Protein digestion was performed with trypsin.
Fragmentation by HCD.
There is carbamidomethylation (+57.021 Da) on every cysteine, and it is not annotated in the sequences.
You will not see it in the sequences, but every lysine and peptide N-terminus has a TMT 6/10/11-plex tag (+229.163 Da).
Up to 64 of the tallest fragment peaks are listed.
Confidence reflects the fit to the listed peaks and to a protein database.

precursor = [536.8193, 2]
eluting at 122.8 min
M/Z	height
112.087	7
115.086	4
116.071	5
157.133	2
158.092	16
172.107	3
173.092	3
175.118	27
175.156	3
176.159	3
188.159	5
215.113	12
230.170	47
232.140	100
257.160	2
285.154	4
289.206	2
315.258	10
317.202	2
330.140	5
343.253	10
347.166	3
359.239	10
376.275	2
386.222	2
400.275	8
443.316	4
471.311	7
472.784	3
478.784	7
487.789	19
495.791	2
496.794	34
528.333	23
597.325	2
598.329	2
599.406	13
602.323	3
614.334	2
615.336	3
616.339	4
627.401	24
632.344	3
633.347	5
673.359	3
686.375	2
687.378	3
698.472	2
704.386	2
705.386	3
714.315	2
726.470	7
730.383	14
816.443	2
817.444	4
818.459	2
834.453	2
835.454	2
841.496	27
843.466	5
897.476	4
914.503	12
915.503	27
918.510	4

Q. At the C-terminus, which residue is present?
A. Arginine, i.e. R.

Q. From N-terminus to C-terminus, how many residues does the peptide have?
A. The peptide is 9 residues long.

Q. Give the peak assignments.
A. 175.118 y1 +R, 232.140 y2 +G, 347.166 y3 +D, 602.323 y6 +GVV, 673.359 y7 +A, 730.383 y8 +G, 343.253 b1 +L, 400.275 b2 +G, 471.311 b3 +A, 528.333 b4 +G, 627.401 b5 +V, 726.470 b6 +V, 841.496 b7 +D, 158.092 y1-NH3, 215.113 y2-NH3, 330.140 y3-NH3, 315.258 a1, 443.316 a3, 599.406 a5, 698.472 a6, 285.154 internal-GAGV, 112.087 imm. R-NH3, 230.170 cleaved tag

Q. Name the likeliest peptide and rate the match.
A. LGAGVVDGR
Probability correct: 0.99

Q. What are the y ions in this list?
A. y1, y2, y3, y6, y7 and y8.

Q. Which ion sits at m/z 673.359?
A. The peak at m/z 673.359 is the ion y7, which here means the last 7 residues (AGVVDGR), charge 1+.

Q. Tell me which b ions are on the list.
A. b1, b2, b3, b4, b5, b6 and b7.

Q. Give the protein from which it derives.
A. 5-methyltetrahydropteroyltriglutamate--homocysteine methyltransferase (Q39586), residues 292 to 300 (other genes whose proteins hold it: 1).